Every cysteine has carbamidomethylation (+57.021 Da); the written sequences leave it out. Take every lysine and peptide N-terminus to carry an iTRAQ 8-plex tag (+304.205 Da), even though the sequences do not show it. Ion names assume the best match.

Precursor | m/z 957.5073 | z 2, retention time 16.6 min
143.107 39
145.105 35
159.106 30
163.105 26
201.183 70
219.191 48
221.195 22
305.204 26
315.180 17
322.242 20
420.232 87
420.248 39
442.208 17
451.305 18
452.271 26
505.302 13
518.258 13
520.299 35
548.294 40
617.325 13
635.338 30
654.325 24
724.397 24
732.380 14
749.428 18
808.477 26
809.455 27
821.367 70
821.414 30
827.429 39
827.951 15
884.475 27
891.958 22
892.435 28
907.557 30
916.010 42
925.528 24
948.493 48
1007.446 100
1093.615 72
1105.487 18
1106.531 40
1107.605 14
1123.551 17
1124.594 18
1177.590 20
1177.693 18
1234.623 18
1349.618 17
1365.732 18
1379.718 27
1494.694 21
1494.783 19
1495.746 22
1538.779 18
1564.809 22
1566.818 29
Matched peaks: 808.477 is y4, 907.557 is y5 +V, 1093.615 is y7 +AD, 1494.783 is y12, 420.232 is b1 +D, 548.294 is b3 +GA, 635.338 is b4 +S, 821.414 is b6 +AD, 892.435 is b7 +A, 1007.446 is b8 +D, 1106.531 is b9 +V, 827.429 is b11^2+ +KD, 891.958 is b12^2+ +E, 617.325 is b4-18, 520.299 is a3, 948.493 is prec-18^2+
What it could be: {"DGASADADVKDEL": "almost certain, 99%"}
Mods: only the fixed ones | Elemental formula: C66[13C]14H132N20[15N]2O31 | Precursor mass error: +8.4 ppm | Share of listed intensity explained: 39% | Bonds covered: 9 of 12 | Source protein: Endoplasmin homolog (Ahy_A07g034704, A0A445CCH7) | Residues the ladder does not order: G2-A3, A5-D6, K10-D11

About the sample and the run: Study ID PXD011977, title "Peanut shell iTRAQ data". Sample species: Arachis hypogaea. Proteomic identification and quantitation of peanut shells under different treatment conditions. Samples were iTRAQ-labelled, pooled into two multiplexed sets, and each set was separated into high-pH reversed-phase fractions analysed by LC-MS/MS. Experimental condition: run type: fraction series; material: shell; extract: high-pH reversed-phase peptide fraction; itraq channels: mixed treatment conditions. The peptides come from proteins digested with trypsin. Analysis was carried out on TripleTOF 5600.